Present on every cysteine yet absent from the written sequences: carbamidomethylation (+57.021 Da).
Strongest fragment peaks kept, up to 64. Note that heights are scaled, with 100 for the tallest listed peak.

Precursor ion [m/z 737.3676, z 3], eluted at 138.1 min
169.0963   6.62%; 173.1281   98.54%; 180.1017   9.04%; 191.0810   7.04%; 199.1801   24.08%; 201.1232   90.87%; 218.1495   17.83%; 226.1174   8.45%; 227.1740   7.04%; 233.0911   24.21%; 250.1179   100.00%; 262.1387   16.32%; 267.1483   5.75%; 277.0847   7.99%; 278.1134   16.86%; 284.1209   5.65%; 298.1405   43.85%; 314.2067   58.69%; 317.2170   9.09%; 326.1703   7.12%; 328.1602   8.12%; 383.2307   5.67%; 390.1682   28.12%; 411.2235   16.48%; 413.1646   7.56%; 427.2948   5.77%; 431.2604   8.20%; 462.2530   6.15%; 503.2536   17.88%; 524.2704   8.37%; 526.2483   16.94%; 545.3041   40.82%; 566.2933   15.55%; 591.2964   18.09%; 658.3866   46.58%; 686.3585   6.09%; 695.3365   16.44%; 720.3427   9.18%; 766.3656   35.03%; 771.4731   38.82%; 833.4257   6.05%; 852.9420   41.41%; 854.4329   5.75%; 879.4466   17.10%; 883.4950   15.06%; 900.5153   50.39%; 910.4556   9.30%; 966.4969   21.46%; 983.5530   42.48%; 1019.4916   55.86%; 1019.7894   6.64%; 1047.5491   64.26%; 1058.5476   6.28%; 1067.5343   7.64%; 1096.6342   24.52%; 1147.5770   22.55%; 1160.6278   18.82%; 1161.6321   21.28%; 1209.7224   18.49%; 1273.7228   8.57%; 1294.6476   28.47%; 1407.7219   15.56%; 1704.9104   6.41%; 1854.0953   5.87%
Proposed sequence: NYLDPAEIFKGELEESIDK
Confidence: 99%
PTMs: none | Error: +0.9 ppm | Intensity explained: 30% | Cleavages seen: 12 of 18 | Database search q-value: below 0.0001 | Protein: DNAH (MEDL_44628, A0A8S3TJY6) | Location: 351-369 | Species: Mytilus edulis | Residues the ladder does not order: N1-Y2, P5-E7, G11-E12, S16-I17, D18-K19
Explained peaks: a2 = 250.1179, y2 = 262.1387, b2 = 278.1134, internal DPA = 284.1209, internal PAE = 298.1405, internal LDP = 326.1703, internal PAEI = 411.2235, internal DPAE = 413.1646, y4 = 462.2530, y5 = 591.2964, y6 = 720.3427, y7 = 833.4257, y15(2+) = 852.9420, y16(2+) = 910.4556, y9 = 1019.4916, y10 = 1147.5770, y11 = 1294.6476, y12 = 1407.7219
Likely co-fragmented peptide: TVLIM(ox)ELINNVAK/2 at m/z 737.42, with b2 = 201.1232, y2 = 218.1495, b3 = 314.2067, y3 = 317.2170, y4 = 431.2604, y5 = 545.3041, y6 = 658.3866, y7 = 771.4731, y8 = 900.5153, y9 = 1047.5491, y10 = 1160.6278, y11 = 1273.7228

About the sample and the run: Organism of origin: Mytilus edulis. The sample: material: digestive gland mitochondria; extract: phosphoprotein enrichment; treatment: normoxic control. The proteins underwent trypsin digestion. Recorded on Q Exactive.